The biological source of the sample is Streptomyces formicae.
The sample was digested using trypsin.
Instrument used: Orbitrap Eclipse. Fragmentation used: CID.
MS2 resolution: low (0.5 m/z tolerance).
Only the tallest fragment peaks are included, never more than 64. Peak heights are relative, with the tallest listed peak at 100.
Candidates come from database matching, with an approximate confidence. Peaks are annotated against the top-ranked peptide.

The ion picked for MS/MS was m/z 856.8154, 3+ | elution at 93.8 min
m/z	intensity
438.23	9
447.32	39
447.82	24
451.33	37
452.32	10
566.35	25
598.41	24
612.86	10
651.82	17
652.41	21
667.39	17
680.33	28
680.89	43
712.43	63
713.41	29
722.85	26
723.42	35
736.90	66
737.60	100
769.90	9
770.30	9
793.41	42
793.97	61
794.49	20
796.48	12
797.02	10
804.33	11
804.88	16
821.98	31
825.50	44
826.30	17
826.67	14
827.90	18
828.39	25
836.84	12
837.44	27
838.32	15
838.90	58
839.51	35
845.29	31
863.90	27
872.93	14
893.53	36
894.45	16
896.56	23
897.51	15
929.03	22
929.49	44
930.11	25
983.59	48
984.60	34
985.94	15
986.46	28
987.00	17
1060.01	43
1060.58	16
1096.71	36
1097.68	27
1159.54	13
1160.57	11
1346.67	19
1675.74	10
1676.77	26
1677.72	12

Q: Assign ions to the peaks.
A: 451.33 = y1; 598.41 = y2; 712.43 = y3; 825.50 = y4; 896.56 = y5; 1096.71 = y7; 651.82 = b9²⁺; 680.33 = b10²⁺; 736.90 = b11²⁺; 836.84 = b13²⁺; 872.93 = b14²⁺; 929.49 = b15²⁺; 986.46 = b16²⁺; 1060.01 = b17²⁺; 827.90 = b13-H2O²⁺; 793.41 = y12²⁺ or b12²⁺; 983.59 = y6 or b6; 452.32 = y1 13C; 713.41 = y3 13C; 826.30 = y4 13C; 897.51 = y5 13C; 1097.68 = y7 13C

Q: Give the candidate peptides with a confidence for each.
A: [TMTpro]-ALVHEEFGDGIISAINFK[TMTpro], near certain

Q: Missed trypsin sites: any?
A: Zero missed sites.

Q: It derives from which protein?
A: Cyanate hydratase (cynS, A0A291QDR9), residues 119 to 136.